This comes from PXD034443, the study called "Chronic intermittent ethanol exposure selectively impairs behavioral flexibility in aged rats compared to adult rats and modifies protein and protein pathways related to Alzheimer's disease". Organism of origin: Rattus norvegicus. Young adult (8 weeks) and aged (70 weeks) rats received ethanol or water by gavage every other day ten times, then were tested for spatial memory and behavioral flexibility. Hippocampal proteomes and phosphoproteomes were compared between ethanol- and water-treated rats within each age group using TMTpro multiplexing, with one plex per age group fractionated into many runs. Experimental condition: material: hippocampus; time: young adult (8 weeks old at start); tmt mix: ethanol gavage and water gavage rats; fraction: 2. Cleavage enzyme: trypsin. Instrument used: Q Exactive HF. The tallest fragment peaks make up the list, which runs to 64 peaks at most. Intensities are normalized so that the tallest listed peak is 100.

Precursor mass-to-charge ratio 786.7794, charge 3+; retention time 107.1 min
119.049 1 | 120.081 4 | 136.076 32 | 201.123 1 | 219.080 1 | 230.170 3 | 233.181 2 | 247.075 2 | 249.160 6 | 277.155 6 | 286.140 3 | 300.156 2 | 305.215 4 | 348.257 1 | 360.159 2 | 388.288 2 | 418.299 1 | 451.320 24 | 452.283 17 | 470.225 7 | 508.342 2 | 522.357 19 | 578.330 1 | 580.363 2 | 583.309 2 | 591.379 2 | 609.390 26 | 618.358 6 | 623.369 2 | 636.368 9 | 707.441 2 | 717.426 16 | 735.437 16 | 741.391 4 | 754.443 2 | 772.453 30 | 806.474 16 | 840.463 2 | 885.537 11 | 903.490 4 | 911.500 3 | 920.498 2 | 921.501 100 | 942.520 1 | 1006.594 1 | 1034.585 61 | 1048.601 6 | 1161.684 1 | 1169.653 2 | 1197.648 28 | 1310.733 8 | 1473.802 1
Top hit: (tmtpro)-FPSVADLYLYLYSAK(tmtpro)
Probability: 0.99
Also possible: none
PTMs: a TMTpro tag on the N-terminus and a TMTpro tag on K15 | Chemical formula: C102[13C]14H174N18[15N]4O29 | Mass error: -0.2 ppm | Matched intensity: 93% | Bond coverage: 13 of 14 | Source protein: Glycine--tRNA ligase (Gars1, Q5I0G4) | Location: 354-368
Matched peaks: 451.320 is y1, 522.357 is y2, 609.390 is y3, 772.453 is y4, 885.537 is y5, 1048.601 is y6, 1161.684 is y7, 452.283 is b1, 636.368 is b3, 735.437 is b4, 806.474 is b5, 921.501 is b6, 1034.585 is b7, 1197.648 is b8, 1310.733 is b9, 1473.802 is b10, 591.379 is y3-H2O, 754.443 is y4-H2O, 618.358 is b3-H2O, 717.426 is b4-H2O, 903.490 is b6-H2O, 707.441 is a4, 1006.594 is a7, 1169.653 is a8, 249.160 is LY-CO internal, 277.155 is LY internal, 286.140 is VAD internal, 300.156 is ADL internal, 470.225 is PSVAD internal, 583.309 is PSVADL internal, 120.081 is imm F, 136.076 is imm Y, 305.215 is cleaved tag